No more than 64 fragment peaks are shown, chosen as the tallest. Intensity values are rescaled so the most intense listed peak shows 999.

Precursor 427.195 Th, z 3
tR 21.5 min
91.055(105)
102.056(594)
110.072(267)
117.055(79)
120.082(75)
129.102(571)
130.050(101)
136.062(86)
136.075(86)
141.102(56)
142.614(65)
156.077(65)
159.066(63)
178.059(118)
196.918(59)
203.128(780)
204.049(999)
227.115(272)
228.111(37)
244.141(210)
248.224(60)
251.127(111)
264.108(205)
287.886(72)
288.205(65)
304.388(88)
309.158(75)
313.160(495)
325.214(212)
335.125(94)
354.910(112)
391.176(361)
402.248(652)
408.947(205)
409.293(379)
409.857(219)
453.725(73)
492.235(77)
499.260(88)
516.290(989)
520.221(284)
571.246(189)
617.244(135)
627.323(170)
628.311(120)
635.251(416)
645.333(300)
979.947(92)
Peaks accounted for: 288.205 y2, 402.248 y3, 516.290 y4, 645.333 y5, 244.141 b2, 391.176 b3, 520.221 b4, 635.251 b5, 499.260 y4-NH3, 627.323 y5-H2O, 628.311 y5-NH3, 227.115 b2-NH3, 571.246 b5-CH4SO, 617.244 b5-H2O, 102.056 immonium E
Sequence: SRM(+15.99)EDENNRL
Assignment confidence: very strong
Theoretical neutral mass: 1278.5623 Da
Share of listed intensity explained: 44%
Bonds covered: 7 of 9
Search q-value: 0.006
Protein match: Protein HEXIM1 (HEXIM1, O94992)
Position in protein: 299-308
Observed mass: 1278.563 Da
Stretches of unproven order: S1-R2, R9-L10

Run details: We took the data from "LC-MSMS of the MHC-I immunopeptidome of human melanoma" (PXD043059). This one is from Homo sapiens. The peptides were not produced by a protease digestion step. Run on orbitrap.